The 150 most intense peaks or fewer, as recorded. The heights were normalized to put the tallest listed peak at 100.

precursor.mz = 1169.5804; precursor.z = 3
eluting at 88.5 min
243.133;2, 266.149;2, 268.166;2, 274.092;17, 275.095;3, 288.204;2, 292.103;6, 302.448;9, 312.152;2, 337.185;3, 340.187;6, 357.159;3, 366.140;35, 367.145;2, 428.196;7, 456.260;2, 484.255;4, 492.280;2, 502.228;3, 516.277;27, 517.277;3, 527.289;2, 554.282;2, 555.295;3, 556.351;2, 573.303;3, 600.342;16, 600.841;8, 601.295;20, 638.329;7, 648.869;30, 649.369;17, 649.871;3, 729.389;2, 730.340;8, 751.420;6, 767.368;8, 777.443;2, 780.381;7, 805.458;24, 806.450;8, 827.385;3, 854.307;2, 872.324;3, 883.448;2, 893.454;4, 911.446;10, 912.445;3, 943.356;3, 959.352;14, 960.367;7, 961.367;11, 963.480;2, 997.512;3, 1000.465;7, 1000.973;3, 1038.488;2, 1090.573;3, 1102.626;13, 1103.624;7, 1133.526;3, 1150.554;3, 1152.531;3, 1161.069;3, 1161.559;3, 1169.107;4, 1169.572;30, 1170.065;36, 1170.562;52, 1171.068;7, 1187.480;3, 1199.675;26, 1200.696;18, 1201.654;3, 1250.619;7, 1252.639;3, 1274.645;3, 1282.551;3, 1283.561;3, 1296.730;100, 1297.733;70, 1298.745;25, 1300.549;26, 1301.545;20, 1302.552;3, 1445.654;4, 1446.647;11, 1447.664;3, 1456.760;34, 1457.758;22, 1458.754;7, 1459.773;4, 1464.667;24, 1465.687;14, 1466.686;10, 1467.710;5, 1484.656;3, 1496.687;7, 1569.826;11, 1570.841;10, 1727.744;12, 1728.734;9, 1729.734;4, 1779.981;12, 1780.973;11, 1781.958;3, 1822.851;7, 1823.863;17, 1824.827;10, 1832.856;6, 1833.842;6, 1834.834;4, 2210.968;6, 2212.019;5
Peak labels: 288.204: y(2) +LR, 805.458: y(7), 1102.626: y(10) +PSI, 1199.675: y(11) +P, 600.342: y(11)(2+), 1296.730: y(12) +P, 648.869: y(12)(2+), 1456.760: y(13) +C(cam), 1569.826: y(14) +I, 1779.981: y(16) +PI, 961.367: b(8), 1187.480: b(10) +PE, 1300.549: b(11) +L, 1496.687: b(13) +PV, 1727.744: b(15) +C(cam)A, 2210.968: b(19), 997.512: y(18)-NH3(2+), 943.356: b(8)-H2O, 1282.551: b(11)-H2O, 1169.572: p(3+), 243.133: EL internal, 340.187: PEL internal, 357.159: PVC(cam) internal, 428.196: PVC(cam)A internal, 484.255: PIIC(cam) internal, 492.280: PPPSI internal, 638.329: PVC(cam)API internal, 600.841: y(11)(2+) isotope, 649.369: y(12)(2+) isotope, 649.871: y(12)(2+) 2nd isotope, 1103.624: y(10) isotope, 1283.561: b(11)-H2O isotope, 1297.733: y(12) isotope, 1298.745: y(12) 2nd isotope, 1301.545: b(11) isotope, 1302.552: b(11) 2nd isotope, 1457.758: y(13) isotope, 1458.754: y(13) 2nd isotope, 1570.841: y(14) isotope, 1728.734: b(15) isotope, 1729.734: b(15) 2nd isotope, 1780.973: y(16) isotope
Candidate: C(pyrocam)TEEGKWSPELPVC(cam)APIIC(cam)PPPSIPTFATLR (prob. 0.35)
Precursor neutral mass: 3505.719 Da

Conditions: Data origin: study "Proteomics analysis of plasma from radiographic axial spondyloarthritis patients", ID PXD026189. The sample originates from Homo sapiens. enzyme=trypsin. MS/MS acquired on Q Exactive HF.